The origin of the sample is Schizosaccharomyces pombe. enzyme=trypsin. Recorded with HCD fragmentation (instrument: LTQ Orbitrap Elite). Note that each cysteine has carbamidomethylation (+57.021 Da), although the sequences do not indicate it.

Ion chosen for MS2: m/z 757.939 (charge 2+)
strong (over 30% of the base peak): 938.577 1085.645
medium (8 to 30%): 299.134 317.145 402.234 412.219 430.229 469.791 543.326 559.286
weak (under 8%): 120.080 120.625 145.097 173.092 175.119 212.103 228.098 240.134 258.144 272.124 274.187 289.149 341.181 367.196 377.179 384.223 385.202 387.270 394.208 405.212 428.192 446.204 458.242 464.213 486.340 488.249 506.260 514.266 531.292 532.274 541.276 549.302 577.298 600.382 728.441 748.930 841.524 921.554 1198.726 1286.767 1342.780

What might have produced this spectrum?
ATGSIFPLQNVLVR
Confidence: 99%

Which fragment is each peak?
Imm-F: 120.080
a2: 145.097
b2: 173.092
y1: 175.119
b3-H2O: 212.103
internal GSI-H2O: 240.134
internal GSI: 258.144
y2: 274.187
a4: 289.149
b4-H2O: 299.134
b4: 317.145
y3: 387.270
a5: 402.234
internal GSIF: 405.212
b5-H2O: 412.219
b5: 430.229
y8++: 469.791
y4: 486.340
y9++: 543.326
a6: 549.302
b6-H2O: 559.286
b6: 577.298
y5: 600.382
y6: 728.441
precursor-H2O++: 748.930
y7: 841.524
y8-NH3: 921.554
y8: 938.577
y9: 1085.645
y10: 1198.726
y12: 1342.780

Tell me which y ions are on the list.
y1, y2, y3, y4, y5, y6, y7, y8, y9, y10 and y12.

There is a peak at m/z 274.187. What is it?
At m/z 274.187 the ion is y2, which denotes the last 2 residues (VR), charge 1+.